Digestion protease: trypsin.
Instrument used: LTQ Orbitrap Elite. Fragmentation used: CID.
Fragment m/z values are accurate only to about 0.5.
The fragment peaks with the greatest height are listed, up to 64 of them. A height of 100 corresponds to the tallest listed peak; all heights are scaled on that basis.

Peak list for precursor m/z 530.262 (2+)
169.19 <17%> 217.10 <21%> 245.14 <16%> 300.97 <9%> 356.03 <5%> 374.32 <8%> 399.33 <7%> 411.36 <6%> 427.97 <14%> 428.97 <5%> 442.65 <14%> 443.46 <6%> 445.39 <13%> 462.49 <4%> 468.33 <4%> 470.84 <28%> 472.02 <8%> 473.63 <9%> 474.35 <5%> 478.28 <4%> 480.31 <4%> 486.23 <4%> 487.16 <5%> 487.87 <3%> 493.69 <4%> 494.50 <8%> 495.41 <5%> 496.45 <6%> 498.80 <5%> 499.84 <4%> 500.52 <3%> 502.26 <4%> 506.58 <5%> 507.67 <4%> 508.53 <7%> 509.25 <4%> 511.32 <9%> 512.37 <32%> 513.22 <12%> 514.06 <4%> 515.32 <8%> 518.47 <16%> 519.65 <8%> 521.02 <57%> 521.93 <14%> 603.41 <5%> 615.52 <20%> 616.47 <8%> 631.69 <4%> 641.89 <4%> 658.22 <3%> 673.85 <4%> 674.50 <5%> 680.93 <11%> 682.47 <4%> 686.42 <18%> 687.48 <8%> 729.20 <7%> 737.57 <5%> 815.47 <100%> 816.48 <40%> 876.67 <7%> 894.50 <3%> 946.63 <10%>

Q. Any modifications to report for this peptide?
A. The answer is no.

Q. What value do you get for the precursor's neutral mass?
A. That works out to 1058.509 Da: (m/z − 1.00728) × 2.

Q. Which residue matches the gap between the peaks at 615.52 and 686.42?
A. The gap amounts to 70.90; the matching residue is alanine (A) at residue mass 71.04.

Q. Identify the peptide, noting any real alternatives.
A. LMEAGFTYK
Estimated probability: 0.99
Other candidates: none found

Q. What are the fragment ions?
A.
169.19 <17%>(?) 217.10 <21%>(a2) 245.14 <16%>(b2) 300.97 <9%>(?) 356.03 <5%>(?) 374.32 <8%>(b3) 399.33 <7%>(?) 411.36 <6%>(y3) 427.97 <14%>(?) 428.97 <5%>(?) 442.65 <14%>(?) 443.46 <6%>(?) 445.39 <13%>(b4) 462.49 <4%>(?) 468.33 <4%>(?) 470.84 <28%>(?) 472.02 <8%>(?) 473.63 <9%>(?) 474.35 <5%>(?) 478.28 <4%>(?) 480.31 <4%>(?) 486.23 <4%>(?) 487.16 <5%>(?) 487.87 <3%>(?) 493.69 <4%>(?) 494.50 <8%>(?) 495.41 <5%>(?) 496.45 <6%>(?) 498.80 <5%>(?) 499.84 <4%>(?) 500.52 <3%>(?) 502.26 <4%>(b5) 506.58 <5%>(?) 507.67 <4%>(?) 508.53 <7%>(?) 509.25 <4%>(?) 511.32 <9%>(?) 512.37 <32%>(?) 513.22 <12%>(?) 514.06 <4%>(?) 515.32 <8%>(?) 518.47 <16%>(?) 519.65 <8%>(?) 521.02 <57%>(parent-H2O²⁺) 521.93 <14%>(?) 603.41 <5%>(?) 615.52 <20%>(y5) 616.47 <8%>(y5 13C) 631.69 <4%>(?) 641.89 <4%>(?) 658.22 <3%>(?) 673.85 <4%>(?) 674.50 <5%>(?) 680.93 <11%>(?) 682.47 <4%>(?) 686.42 <18%>(y6) 687.48 <8%>(y6 13C) 729.20 <7%>(?) 737.57 <5%>(?) 815.47 <100%>(y7) 816.48 <40%>(y7 13C) 876.67 <7%>(?) 894.50 <3%>(?) 946.63 <10%>(y8)

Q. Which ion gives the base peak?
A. The peak at m/z 815.47 belongs to y7, i.e. the last 7 residues (EAGFTYK), charge 1+.

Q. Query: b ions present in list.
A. b2, b3, b4 and b5.

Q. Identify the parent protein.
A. Stage V sporulation protein B (spoVB, A0AAX3H1H7), residues 269 to 277; it is shared, with other genes numbering 2.